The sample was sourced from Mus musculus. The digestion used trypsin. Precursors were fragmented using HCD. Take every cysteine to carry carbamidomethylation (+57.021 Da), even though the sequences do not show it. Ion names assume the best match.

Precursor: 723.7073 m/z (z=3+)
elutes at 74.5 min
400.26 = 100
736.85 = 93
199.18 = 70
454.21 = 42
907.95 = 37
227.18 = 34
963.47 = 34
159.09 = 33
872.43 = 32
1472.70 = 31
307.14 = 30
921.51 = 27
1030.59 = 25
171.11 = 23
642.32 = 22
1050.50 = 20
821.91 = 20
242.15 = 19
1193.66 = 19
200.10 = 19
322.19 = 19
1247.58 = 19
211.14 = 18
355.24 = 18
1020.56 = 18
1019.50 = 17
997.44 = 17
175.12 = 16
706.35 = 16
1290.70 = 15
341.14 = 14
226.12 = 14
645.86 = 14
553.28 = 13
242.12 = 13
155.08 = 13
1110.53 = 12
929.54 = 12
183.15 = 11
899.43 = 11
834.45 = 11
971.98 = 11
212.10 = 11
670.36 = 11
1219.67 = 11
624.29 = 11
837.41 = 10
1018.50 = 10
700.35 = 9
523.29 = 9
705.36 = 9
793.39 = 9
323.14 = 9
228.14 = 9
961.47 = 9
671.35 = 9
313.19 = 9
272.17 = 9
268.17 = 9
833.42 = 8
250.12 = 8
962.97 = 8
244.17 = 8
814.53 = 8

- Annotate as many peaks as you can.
  y2: 307.14
y3: 454.21
y4: 553.28
y5: 700.35
y6: 837.41
y7: 997.44
y8: 1110.53
y9: 1247.58
y9^2: 624.29
y11: 1472.70
y11^2: 736.85
y12^2: 793.39
y13^2: 821.91
y14^2: 872.43
y15^2: 907.95
y16^2: 971.98
b2: 227.18
b3: 355.24
y15-NH3^2: 899.43
y16-H2O^2: 962.97
y16-NH3^2: 963.47
a2: 199.18
int GL: 171.11
int LP-CO: 183.15
int QA: 200.10
int LP: 211.14
int PQ: 226.12
int LQ: 242.15
int GLP: 268.17
int LQA: 313.19

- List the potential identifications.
  ILQATGLPQHLCHFVFCK
P(correct): 0.99